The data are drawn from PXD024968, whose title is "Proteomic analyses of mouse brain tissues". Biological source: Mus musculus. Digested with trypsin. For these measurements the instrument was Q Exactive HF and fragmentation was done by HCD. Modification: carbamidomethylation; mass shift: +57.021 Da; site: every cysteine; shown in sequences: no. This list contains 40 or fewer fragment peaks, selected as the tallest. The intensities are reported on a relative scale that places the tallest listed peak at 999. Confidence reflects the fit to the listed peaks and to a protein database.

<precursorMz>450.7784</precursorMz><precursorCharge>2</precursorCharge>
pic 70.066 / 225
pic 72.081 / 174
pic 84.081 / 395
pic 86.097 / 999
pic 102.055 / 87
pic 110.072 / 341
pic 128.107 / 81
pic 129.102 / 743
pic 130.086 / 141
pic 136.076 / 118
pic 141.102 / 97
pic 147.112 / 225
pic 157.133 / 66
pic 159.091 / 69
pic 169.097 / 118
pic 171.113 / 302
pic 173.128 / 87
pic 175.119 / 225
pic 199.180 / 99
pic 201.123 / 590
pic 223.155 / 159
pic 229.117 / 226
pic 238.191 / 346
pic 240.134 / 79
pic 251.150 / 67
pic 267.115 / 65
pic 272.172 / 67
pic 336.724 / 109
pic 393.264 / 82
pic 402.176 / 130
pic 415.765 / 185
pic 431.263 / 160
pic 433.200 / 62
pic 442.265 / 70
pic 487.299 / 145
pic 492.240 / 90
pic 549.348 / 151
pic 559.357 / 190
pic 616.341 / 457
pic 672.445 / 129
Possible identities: {"DLLKANVK": "99%"}
Mods: none
Elemental formula: C40H73N11O12
Theoretical neutral mass: 899.5440 Da
Mass error: -2.0 ppm
Bonds covered: 5 of 7
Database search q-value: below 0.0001
From protein: Malate dehydrogenase, cytoplasmic (Mdh1, P14152)
Measured neutral mass: 899.542 Da
Ion assignments: 147.112 y1, 431.263 y4, 559.357 y5, 672.445 y6, 336.724 y6^2+, 393.264 y7^2+, 229.117 b2, 129.102 y1-H2O, 130.086 y1-NH3, 201.123 a2, 442.265 parent-NH3^2+, 72.081 immonium V, 84.081 immonium K-NH3, 86.097 immonium L/I